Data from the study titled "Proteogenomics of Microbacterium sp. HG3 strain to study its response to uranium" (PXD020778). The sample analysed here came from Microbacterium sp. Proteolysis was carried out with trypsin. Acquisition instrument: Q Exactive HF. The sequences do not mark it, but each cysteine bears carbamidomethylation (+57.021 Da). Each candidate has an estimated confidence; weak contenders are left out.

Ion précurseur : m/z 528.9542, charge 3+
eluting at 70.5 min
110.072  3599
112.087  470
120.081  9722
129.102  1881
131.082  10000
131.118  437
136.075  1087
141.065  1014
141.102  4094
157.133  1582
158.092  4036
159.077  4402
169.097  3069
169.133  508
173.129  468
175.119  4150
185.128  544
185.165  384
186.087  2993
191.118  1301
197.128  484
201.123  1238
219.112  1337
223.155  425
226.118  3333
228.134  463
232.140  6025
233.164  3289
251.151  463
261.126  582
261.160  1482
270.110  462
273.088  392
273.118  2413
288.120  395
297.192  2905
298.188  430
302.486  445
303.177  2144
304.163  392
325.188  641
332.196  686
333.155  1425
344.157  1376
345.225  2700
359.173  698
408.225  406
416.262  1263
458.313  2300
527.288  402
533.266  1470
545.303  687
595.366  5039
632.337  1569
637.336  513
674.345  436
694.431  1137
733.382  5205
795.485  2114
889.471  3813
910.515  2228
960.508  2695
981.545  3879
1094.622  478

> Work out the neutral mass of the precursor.
1583.841 Da. Working: subtract the proton mass 1.00728 from the m/z, then multiply by 3.

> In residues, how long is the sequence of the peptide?
15 residues in total.

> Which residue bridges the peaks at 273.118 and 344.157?
Peak-to-peak difference 71.039; matches alanine (A), residue mass 71.037.

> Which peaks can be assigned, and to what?
110.072 = imm H | 112.087 = imm R-NH3 | 120.081 = imm F | 131.082 = a2 | 141.065 = b2-H2O | 157.133 = int(LA-CO) | 158.092 = y1-NH3 | 159.077 = b2 | 173.129 = int(TV-CO) | 175.119 = y1 | 185.128 = int(LA) | 186.087 = int(AN) | 191.118 = int(AF-CO) | 201.123 = int(TV) | 219.112 = int(AF) | 223.155 = int(HI-CO) | 232.140 = y2 | 233.164 = int(FL-CO) | 251.151 = int(HI) | 261.160 = int(FL) | 270.110 = int(ADT-H2O) | 273.118 = b3 | 288.120 = int(ADT) | 298.188 = y5(2+) | 332.196 = int(AFL) | 333.155 = int(NAF) | 344.157 = b4 | 345.225 = y3 | 458.313 = y4 | 595.366 = y5 | 694.431 = y6 | 795.485 = y7 | 910.515 = y8 | 981.545 = y9 | 1094.622 = y10

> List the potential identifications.
SANAFLADTVHIIGR 99%

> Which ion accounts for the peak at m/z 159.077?
mz=159.077; ion=b2; description=the first 2 residues (SA), charge 1+